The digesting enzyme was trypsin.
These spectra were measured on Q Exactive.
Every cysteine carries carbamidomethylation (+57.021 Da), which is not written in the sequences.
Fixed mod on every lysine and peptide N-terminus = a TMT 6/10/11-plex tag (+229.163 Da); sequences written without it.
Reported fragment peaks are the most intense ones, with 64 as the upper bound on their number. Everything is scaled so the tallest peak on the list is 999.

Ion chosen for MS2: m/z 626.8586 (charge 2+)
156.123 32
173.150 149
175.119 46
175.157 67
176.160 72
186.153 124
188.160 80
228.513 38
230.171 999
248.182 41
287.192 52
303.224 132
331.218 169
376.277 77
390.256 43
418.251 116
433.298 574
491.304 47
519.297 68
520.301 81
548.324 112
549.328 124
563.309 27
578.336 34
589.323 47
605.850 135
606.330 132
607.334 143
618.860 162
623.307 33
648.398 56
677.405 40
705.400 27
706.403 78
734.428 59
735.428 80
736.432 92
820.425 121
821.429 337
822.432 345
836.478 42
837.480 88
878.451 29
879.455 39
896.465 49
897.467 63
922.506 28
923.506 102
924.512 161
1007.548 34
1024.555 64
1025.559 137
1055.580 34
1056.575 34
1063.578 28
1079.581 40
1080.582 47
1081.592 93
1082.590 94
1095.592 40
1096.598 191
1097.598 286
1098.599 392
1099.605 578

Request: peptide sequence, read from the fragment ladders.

Charge 2+ and m/z 626.8586 put the neutral mass of the precursor at 1251.703 Da.

The y-ion series, read from the C-terminus, with a start of 19.018 (water plus a proton):
y1 376.277: +357.259 = K(+229.16)
y2 433.298: +57.021 = G
y3 548.324: +115.026 = D
y5 734.428: +186.104 = possibly S + V
y7 922.506: +188.078 = possibly G + M, or S + T
Step from the last y ion to MH+: 330.20 = T with the terminal +229.16

The b series goes from the N-terminus, and its starting value is a proton (1.007):
b1 331.218: +330.211 = T with the terminal +229.16
b2 418.251: +87.033 = S
b3 519.297: +101.046 = T
b4 606.330: +87.033 = S
b5 705.400: +99.070 = V
b6 820.425: +115.025 = D
Beyond the last b ion, up to the whole peptide (MH+, less water): 414.27 = possibly G + K(+229.16)

The spectrum is assigned to TSTSVDGK, calculated mass 1251.708 Da.

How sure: 0.99
Annotation:
| m/z | ion |
|---|---|
| 230.171 | tag ion |
| 303.224 | a1 |
| 331.218 | b1 |
| 376.277 | y1 |
| 390.256 | a2 |
| 418.251 | b2 |
| 433.298 | y2 |
| 491.304 | a3 |
| 519.297 | b3 |
| 548.324 | y3 |
| 578.336 | a4 |
| 606.330 | b4 |
| 677.405 | a5 |
| 705.400 | b5 |
| 734.428 | y5 |
| 820.425 | b6 |
| 922.506 | y7 |